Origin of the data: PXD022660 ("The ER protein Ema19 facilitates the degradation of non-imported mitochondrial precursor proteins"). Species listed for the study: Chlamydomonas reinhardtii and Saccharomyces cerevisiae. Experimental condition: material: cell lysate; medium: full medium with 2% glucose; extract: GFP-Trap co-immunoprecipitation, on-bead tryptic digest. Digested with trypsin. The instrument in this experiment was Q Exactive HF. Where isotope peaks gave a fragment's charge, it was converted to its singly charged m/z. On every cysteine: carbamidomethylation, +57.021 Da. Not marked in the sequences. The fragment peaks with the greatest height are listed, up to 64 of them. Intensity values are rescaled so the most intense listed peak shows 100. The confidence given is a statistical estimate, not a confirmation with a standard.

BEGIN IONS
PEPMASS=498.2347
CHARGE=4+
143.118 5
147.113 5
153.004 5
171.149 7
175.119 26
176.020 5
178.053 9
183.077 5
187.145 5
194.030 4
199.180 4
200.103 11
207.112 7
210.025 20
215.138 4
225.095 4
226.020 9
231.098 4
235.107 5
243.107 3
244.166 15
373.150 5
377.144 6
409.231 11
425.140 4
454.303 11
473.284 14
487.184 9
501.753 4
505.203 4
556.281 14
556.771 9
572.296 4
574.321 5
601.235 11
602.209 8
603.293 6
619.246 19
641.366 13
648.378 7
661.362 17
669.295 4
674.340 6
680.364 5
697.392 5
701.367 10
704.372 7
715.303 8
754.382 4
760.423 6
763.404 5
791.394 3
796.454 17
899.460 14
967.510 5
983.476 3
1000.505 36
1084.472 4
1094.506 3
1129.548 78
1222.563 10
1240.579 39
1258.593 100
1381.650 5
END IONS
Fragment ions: y1 +R 175.119, y3 +PH 409.231, y4 +Y 572.296, y7 +GNR 899.460, y8 +T 1000.505, y9 +E 1129.548, y10 +E 1258.593, b2 +QN 243.107, b4 +FD 505.203, b5 +N 619.246, y8-17 983.476, y10-18 1240.579, b2-18 225.095, b3-17 373.150, b5-18 601.235, b6-17 715.303, int(ET) 231.098, int(NFD) 377.144
Possible identities:
  QNFDNIEETGNRYPHR (99%)
Mods: none; Monoisotopic mass: 1988.9089 Da; Mass error: +0.4 ppm; Bonds covered: 10 of 15; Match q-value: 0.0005; Protein: Clustered mitochondria protein 1 (CLU1, Q03690); Measured neutral mass: 1988.910 Da; Order not shown by the fragments: Q1-N2, F3-D4, G10-R12, P14-H15